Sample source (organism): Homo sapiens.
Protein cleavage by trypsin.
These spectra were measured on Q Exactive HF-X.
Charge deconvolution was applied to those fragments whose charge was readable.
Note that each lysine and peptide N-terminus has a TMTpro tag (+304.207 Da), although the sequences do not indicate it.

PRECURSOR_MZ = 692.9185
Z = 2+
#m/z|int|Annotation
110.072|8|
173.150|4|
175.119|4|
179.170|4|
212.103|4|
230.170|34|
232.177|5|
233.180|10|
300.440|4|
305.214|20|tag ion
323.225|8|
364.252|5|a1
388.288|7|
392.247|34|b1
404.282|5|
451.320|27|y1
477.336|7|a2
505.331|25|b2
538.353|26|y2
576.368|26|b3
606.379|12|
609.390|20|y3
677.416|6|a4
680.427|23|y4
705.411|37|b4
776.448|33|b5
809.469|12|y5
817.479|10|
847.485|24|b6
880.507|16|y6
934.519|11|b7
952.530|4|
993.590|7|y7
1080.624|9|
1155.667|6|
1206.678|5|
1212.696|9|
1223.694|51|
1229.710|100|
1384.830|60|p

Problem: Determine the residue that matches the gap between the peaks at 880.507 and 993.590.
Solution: The gap comes to 113.083. The residue that fits is leucine or isoleucine (L/I), residue mass 113.084.

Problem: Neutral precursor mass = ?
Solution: 1383.822 Da, where the mass equals 2 times (m/z − 1.00728).

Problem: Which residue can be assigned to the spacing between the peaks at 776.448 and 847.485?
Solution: Gap: 71.037 | Match: alanine (A) | Residue mass: 71.037

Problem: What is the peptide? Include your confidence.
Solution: SLAEAASK (confidence 0.99)

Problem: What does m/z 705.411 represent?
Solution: m/z 705.411 is labelled b4, which refers to the first 4 residues (SLAE), charge 1+.

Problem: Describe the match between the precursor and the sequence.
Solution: The error is +0.4 ppm relative to the theoretical m/z of 692.9182.

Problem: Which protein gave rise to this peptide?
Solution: Carbonic anhydrase 1 (CA1, P00915), residues 131 to 138.

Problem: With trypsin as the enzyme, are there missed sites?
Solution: No, none.